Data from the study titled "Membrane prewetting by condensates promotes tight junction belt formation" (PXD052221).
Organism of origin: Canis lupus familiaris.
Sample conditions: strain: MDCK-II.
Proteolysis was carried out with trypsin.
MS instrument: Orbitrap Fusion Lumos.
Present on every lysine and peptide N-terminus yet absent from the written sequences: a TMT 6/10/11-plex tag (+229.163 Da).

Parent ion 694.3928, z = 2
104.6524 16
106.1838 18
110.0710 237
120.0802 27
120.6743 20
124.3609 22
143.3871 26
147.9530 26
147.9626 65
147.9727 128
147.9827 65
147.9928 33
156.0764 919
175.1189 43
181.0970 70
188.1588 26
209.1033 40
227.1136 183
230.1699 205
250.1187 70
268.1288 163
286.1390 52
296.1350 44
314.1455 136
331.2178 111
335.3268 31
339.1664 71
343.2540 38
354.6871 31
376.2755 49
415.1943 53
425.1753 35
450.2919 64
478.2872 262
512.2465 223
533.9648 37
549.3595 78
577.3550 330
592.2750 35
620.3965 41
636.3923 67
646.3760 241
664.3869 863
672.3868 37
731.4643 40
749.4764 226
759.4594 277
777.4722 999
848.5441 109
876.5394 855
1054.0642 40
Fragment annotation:
156.0764	y1
227.1136	y2
314.1455	y3
415.1943	y4
512.2465	y5
331.2178	b1
478.2872	b2
577.3550	b3
664.3869	b4
777.4722	b5
876.5394	b6
209.1033	y2-18
296.1350	y3-18
646.3760	b4-18
759.4594	b5-18
450.2919	a2
549.3595	a3
636.3923	a4
749.4764	a5
848.5441	a6
268.1288	PTS-18 internal
286.1390	PTS internal
110.0710	imm H
120.0802	imm F
230.1699	intact tag
Ranking:
1. TFVSLVPTSAH | 99%
Modifications: only the fixed ones; Error: +0.0 ppm; Explained intensity: 86%; Bond coverage: 10 of 10; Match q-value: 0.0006; Precursor neutral mass: 1386.771 Da; Termini: one end was not made by the enzyme